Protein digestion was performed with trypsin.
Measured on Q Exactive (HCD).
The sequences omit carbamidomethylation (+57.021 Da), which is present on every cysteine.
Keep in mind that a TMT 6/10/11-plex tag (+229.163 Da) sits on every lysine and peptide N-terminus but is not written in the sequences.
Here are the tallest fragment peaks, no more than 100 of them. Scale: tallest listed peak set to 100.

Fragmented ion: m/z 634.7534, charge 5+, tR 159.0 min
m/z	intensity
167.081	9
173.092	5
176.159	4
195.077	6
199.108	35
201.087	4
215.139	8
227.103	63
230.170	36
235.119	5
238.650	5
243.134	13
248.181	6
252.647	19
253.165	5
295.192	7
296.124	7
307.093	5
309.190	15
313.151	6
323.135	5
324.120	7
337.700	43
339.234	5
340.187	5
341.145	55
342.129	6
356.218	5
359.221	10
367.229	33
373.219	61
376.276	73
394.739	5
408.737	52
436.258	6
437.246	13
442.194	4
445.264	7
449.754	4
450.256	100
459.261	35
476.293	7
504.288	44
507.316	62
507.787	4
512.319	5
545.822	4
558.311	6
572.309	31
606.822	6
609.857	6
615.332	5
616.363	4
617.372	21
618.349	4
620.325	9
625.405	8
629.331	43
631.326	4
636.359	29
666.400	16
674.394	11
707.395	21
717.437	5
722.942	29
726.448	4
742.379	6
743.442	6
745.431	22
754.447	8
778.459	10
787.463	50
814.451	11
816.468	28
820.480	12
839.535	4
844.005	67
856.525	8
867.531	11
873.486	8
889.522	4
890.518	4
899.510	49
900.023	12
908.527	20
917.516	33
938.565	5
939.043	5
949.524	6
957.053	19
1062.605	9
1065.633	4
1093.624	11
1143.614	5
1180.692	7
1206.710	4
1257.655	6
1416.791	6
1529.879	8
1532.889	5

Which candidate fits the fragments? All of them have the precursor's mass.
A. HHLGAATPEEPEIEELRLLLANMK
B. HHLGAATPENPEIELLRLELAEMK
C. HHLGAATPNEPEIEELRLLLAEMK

B
Ion types: b and y; matched: 18 for A, 33 for B and 27 for C.

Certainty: secure, 99%
Assigned peaks:
y1	376.276
y2	507.316
y3	636.359
y4	707.395
y5	820.480
y6	949.524
y7	1062.605
y8^2+	609.857
y9^2+	666.400
y10^2+	722.942
y11^2+	787.463
y12^2+	844.005
y13^2+	908.527
y14^2+	957.053
b1	367.229
b2	504.288
b2^2+	252.647
b3	617.372
b3^2+	309.190
b4	674.394
b4^2+	337.700
b5	745.431
b5^2+	373.219
b6	816.468
b6^2+	408.737
b7	917.516
b7^2+	459.261
b8^2+	507.787
b9	1143.614
b9^2+	572.309
b10	1257.655
b10^2+	629.331
b12^2+	742.379
y3-H2O	618.349
y11-H2O^2+	778.459
b7-H2O	899.510
b7-H2O^2+	450.256
b10-H2O^2+	620.325
a1	339.234
a2	476.293
a5	717.437
a7	889.522
internal AT	173.092
internal TP	199.108
internal AE	201.087
internal EI-CO	215.139
internal PE	227.103
internal EI	243.134
internal PEN-H2O	323.135
internal PEI	340.187
internal PEN	341.145
internal IEL	356.218
internal TPEN	442.194
internal ELLR	512.319
intact tag	230.170
a7 iso1	890.518